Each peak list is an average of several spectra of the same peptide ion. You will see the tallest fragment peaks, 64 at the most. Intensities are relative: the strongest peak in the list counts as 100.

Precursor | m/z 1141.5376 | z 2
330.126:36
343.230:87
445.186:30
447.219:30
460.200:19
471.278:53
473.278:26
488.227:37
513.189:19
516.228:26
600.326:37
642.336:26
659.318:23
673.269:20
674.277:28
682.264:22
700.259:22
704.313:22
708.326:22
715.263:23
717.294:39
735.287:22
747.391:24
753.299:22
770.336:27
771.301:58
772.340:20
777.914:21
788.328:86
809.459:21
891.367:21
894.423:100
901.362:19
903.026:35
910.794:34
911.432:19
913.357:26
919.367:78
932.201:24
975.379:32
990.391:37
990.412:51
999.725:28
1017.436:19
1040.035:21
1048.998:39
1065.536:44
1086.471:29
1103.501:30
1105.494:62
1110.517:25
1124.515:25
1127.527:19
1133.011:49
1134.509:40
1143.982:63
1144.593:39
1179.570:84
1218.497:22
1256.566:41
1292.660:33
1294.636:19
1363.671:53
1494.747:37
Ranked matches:
  SVEEASNAMALDGIM[Oxidation]FEGAPVK | 99%
Modified residues: oxidation on M15; Calculated monoisotopic mass: 2281.0606 Da; Residues whose order the peaks leave open: S1-E4, S6-N7, G13-I14, G18-A19, P20-K22
Annotated peaks:
y_8	894.423
y_3	343.230
b_8	788.328
y_11	1179.570
b_9	919.367
b_8-NH3	771.301
y_13	1363.671
y_5	471.278
b_10	990.412
prec-NH3++	1133.011
b_7	717.294
y_6	600.326
a_5	488.227
int EEA	330.126
y_12	1292.660
b_11	1103.501
b_4	445.186
b_11-NH3	1086.471
b_8-H2O	770.336
b_5	516.228
y_7	747.391
b_7-NH3	700.259
b_12	1218.497
a_9	891.367
b_9-H2O	901.362

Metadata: Sample: Zea mays. These are CID spectra.